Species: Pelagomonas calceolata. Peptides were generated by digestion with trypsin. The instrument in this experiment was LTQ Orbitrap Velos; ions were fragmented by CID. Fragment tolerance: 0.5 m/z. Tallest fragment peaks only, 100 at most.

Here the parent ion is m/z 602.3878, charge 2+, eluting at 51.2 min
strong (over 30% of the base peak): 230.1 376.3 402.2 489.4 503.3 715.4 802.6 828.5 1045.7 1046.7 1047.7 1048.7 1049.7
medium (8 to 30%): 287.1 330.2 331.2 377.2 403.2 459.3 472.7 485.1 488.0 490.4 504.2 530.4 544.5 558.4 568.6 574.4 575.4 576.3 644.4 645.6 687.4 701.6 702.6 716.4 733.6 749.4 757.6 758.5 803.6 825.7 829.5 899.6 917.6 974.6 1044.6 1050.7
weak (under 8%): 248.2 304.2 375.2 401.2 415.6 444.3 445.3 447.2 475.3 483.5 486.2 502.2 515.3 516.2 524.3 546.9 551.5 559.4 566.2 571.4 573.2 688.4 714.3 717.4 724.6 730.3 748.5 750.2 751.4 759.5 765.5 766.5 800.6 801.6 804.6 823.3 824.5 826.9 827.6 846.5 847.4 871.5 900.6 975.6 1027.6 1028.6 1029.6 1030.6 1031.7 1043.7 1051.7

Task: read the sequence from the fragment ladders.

Given a precursor m/z of 602.3878 and a charge of 2+, the neutral mass equals 1202.761 Da.

y ladder (C-terminus first), start = water + proton (19.018):
y1 376.3: +357.3 = K(+229.16)
y2 489.4: +113.1 = L/I
y4 701.6: +212.2 = a gap (could be D + P, or L/I + V, in either order)
y5 802.6: +101.0 = T
y6 917.6: +115.0 = D
From the last y ion to the intact peptide (MH+): 286.2 = G with the terminal +229.16

Series: b; read from: N-terminus; start: a proton (1.007):
b1 287.1: +286.1 = G with the terminal +229.16
b2 402.2: +115.1 = D
b3 503.3: +101.1 = T
b5 715.4: +212.1 = a gap (could be D + P, or L/I + V, in either order)
b6 828.5: +113.1 = L/I
Remainder from the last b ion to MH+ minus water: 357.3 = K(+229.16)

Result: (+229.16)-GDT[212.1]LK(+229.16), incomplete where a mass is shown. Each L may be isoleucine.

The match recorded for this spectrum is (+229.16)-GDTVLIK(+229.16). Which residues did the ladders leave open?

212.1 Da is VL, whose residues add up to 212.152.
Calculated mass 1202.764 Da; observed 1202.761 Da.

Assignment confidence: fairly confident, 90%
Ions assigned:
m/z 376.3: y1
m/z 489.4: y2
m/z 701.6: y4
m/z 802.6: y5
m/z 917.6: y6
m/z 459.3: y6 2+
m/z 287.1: b1
m/z 402.2: b2
m/z 503.3: b3
m/z 715.4: b5
m/z 828.5: b6
m/z 899.6: y6-H2O
m/z 475.3: a3
m/z 574.4: a4
m/z 687.4: a5
m/z 377.2: y1 M+1
m/z 403.2: b2 M+1
m/z 490.4: y2 M+1
m/z 504.2: b3 M+1
m/z 702.6: y4 M+1
m/z 716.4: b5 M+1
m/z 803.6: y5 M+1
m/z 829.5: b6 M+1